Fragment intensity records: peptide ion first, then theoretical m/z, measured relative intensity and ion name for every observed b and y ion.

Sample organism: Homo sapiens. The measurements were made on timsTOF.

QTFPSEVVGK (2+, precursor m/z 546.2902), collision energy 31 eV
230.11 / 43 [b2]; 303.20 / 51 [y3]; 402.27 / 36 [y4]; 531.31 / 45 [y5]; 561.27 / 6 [b5]; 618.35 / 28 [y6]; 715.40 / 99 [y7]; 862.47 / 36 [y8]; 888.45 / 100 [b8]

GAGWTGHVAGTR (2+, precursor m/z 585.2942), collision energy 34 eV
404.23 / 38 [y4]; 503.29 / 94 [y5]; 530.24 / 58 [b6]; 640.35 / 53 [y6]; 667.29 / 54 [b7]; 697.37 / 100 [y7]; 766.36 / 56 [b8]; 798.42 / 85 [y8]; 1041.52 / 16 [y10]

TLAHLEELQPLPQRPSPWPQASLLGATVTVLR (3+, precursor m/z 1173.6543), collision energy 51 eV
423.24 / 24 [b4]; 488.32 / 32 [y4]; 587.39 / 41 [y5]; 665.36 / 36 [b6]; 794.40 / 36 [b7]; 816.49 / 43 [y8]; 907.49 / 46 [b8]; 929.58 / 50 [y9]; 947.03 / 100 [y18²⁺]; 1035.55 / 21 [b9]
1137.64 / 71 [y21²⁺]; 1200.73 / 30 [y12]

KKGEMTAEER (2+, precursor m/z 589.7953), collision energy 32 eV
304.16 / 85 [y2]; 605.29 / 64 [y5]; 736.33 / 69 [y6]; 865.37 / 86 [y7]; 922.39 / 100 [y8]; 1004.47 / 16 [b9]; 1050.49 / 52 [y9]

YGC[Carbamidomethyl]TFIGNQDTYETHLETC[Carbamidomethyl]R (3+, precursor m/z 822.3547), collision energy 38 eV
482.17 / 100 [b4]; 655.30 / 66 [y10²⁺]; 678.32 / 62 [y5]; 742.32 / 45 [b6]; 833.86 / 56 [y13²⁺]; 862.37 / 57 [y14²⁺]; 918.91 / 69 [y15²⁺]; 992.45 / 75 [y16²⁺]; 1042.97 / 71 [y17²⁺]; 1208.54 / 49 [y9]
1309.58 / 61 [y10]

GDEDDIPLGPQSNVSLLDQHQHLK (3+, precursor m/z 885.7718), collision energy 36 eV
417.13 / 33 [b4]; 532.15 / 33 [b5]; 645.24 / 36 [b6]; 790.43 / 4 [y6]; 855.37 / 14 [b8]; 872.46 / 51 [y15²⁺]; 900.97 / 33 [y16²⁺]; 905.46 / 15 [y7]; 912.39 / 14 [b9]; 1006.04 / 100 [y18²⁺]
1062.58 / 14 [y19²⁺]; 1066.00 / 56 [b20²⁺]; 1198.56 / 26 [b22²⁺]

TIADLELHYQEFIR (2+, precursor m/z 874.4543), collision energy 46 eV
286.18 / 59 [b3]; 401.20 / 39 [b4]; 435.27 / 57 [y3]; 514.29 / 59 [b5]; 564.31 / 88 [y4]; 643.33 / 66 [b6]; 692.37 / 35 [y5]; 756.41 / 38 [b7]; 855.44 / 100 [y6]; 893.47 / 20 [b8]
992.49 / 70 [y7]; 1105.58 / 50 [y8]; 1234.62 / 17 [y9]; 1533.77 / 17 [y12]

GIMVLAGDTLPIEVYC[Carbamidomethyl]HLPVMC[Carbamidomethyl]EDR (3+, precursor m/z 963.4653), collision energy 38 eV
302.15 / 34 [b3]; 401.22 / 66 [b4]; 514.31 / 100 [b5]; 585.34 / 70 [b6]; 642.36 / 50 [b7]; 710.26 / 20 [y5]; 757.39 / 27 [b8]; 789.85 / 27 [y12²⁺]; 854.37 / 21 [y13²⁺]; 858.44 / 14 [b9]
906.38 / 25 [y7]; 959.44 / 43 [y15²⁺]; 971.52 / 35 [b10]; 1015.98 / 30 [y16²⁺]; 1066.50 / 27 [y17²⁺]; 1124.02 / 33 [y18²⁺]; 1152.53 / 61 [y19²⁺]; 1156.52 / 35 [y9]; 1188.05 / 30 [y20²⁺]; 1244.59 / 41 [y21²⁺]
1294.12 / 31 [y22²⁺]; 1310.70 / 5 [b13]; 1357.64 / 21 [b24²⁺]

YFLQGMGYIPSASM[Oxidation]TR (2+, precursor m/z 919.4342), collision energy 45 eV
311.14 / 50 [b2]; 424.22 / 51 [b3]; 552.28 / 42 [b4]; 609.30 / 36 [b5]; 668.30 / 32 [y6]; 765.36 / 100 [y7]; 878.44 / 81 [y8]; 1073.51 / 29 [b9]; 1098.52 / 16 [y10]; 1286.59 / 35 [y12]

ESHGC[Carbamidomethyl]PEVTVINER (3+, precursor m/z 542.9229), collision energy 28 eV
334.63 / 64 [b6²⁺]; 354.14 / 56 [b3]; 399.15 / 90 [b7²⁺]; 411.16 / 27 [b4]; 418.20 / 48 [y3]; 448.68 / 51 [b8²⁺]; 531.29 / 73 [y4]; 571.19 / 91 [b5]; 630.36 / 79 [y5]; 731.40 / 100 [y6]
797.29 / 25 [b7]; 830.47 / 32 [y7]; 896.36 / 47 [b8]; 959.52 / 60 [y8]

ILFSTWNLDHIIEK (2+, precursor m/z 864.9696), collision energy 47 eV
276.16 / 97 [y2]; 374.24 / 17 [b3]; 389.24 / 100 [y3]; 502.32 / 73 [y4]; 562.32 / 61 [b5]; 639.38 / 44 [y5]; 754.41 / 41 [y6]; 867.49 / 36 [y7]; 981.54 / 17 [y8]; 1167.62 / 19 [y9]
1227.62 / 8 [b10]; 1355.70 / 53 [y11]; 1453.78 / 40 [b12]; 1502.76 / 28 [y12]

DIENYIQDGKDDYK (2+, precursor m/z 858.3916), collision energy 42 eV
310.18 / 100 [y2]; 358.16 / 59 [b3]; 472.20 / 36 [b4]; 540.23 / 37 [y4]; 635.27 / 32 [b5]; 725.35 / 48 [y6]; 748.35 / 7 [b6]; 840.37 / 37 [y7]; 968.43 / 45 [y8]; 991.44 / 6 [b8]
1081.52 / 31 [y9]; 1244.58 / 47 [y10]; 1291.58 / 37 [b11]; 1358.62 / 19 [y11]; 1406.61 / 8 [b12]; 1569.67 / 28 [b13]

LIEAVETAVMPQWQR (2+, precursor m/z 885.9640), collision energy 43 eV
303.18 / 32 [y2]; 356.22 / 34 [b3]; 427.26 / 100 [b4]; 489.26 / 41 [y3]; 526.32 / 50 [b5]; 655.37 / 32 [b6]; 714.37 / 25 [y5]; 827.45 / 29 [b8]; 845.41 / 79 [y6]; 926.52 / 26 [b9]
944.48 / 38 [y7]; 1015.51 / 5 [y8]; 1057.56 / 13 [b10]; 1116.56 / 26 [y9]; 1245.60 / 24 [y10]

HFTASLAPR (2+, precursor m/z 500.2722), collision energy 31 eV
285.13 / 70 [b2]; 457.22 / 49 [b4]; 543.32 / 35 [y5]; 614.36 / 54 [y6]; 657.34 / 39 [b6]; 715.41 / 85 [y7]; 862.48 / 100 [y8]